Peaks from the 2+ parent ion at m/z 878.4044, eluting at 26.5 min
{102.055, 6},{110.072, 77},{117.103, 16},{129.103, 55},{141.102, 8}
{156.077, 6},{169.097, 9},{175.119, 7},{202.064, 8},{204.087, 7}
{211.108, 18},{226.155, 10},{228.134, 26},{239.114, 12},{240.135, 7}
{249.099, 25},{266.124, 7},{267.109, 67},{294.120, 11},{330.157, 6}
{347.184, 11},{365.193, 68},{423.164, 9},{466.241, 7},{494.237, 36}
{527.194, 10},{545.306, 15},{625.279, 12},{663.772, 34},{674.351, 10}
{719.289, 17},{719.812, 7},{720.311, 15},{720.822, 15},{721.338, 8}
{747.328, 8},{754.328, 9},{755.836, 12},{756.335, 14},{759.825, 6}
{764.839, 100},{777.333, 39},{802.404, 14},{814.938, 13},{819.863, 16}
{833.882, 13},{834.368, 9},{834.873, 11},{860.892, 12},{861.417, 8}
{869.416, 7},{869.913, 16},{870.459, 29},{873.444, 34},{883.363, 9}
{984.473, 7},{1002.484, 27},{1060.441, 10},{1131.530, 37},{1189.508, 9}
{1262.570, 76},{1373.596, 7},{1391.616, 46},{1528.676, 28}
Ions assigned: immonium E (102.055), immonium H (110.072), b2-NH3 (211.108), b2 (228.134), internal-HE-CO (239.114), internal-HE-H2O (249.099), internal-QH (266.124), internal-HE (267.109), b3-H2O (347.184), b3 (365.193), a4 (466.241), b4 (494.237), internal-HEME (527.194), y5 (545.306), b5 (625.279), y6 (674.351), b6 (754.328), y13-H2O++ (755.836), y13-NH3++ (756.335), y13++ (764.839), b13++ (777.333), y7 (802.404), y14-H2O++ (819.863), b14++ (833.882), y8 (873.444), b7 (883.363), y9-H2O (984.473), y9 (1002.484), y10 (1131.530), y11 (1262.570), y12-H2O (1373.596), y12 (1391.616), y13 (1528.676)
Call: VQHEMEEAQERADIA - almost certain
Modifications: none
Formula: C71H114N22O28S
Theoretical neutral mass: 1754.7894 Da
Error: +2.8 ppm
Explained intensity: 69%
Bonds covered: 11 of 14
Residues whose order the peaks leave open: V1-Q2, R11-D13

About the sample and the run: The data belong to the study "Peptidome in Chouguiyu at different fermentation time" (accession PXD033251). Taxon: Siniperca chuatsi. The study profiles the peptidome of Chouguiyu, a traditional fermented mandarin fish, after 0, 4 and 8 days of fermentation, with three samples per time point. It aims to identify ACE inhibitory peptides, their precursor proteins, and the microbes whose proteases may form them. Sample conditions: material: fermented fish (Chouguiyu); treatment: spontaneous fermentation; time: 8 days fermentation; extract: peptide extract (0.01 M HCl, ethanol deproteinised). Protease treatment was omitted before the peptides were measured. Fragmentation: HCD; instrument: Q Exactive HF.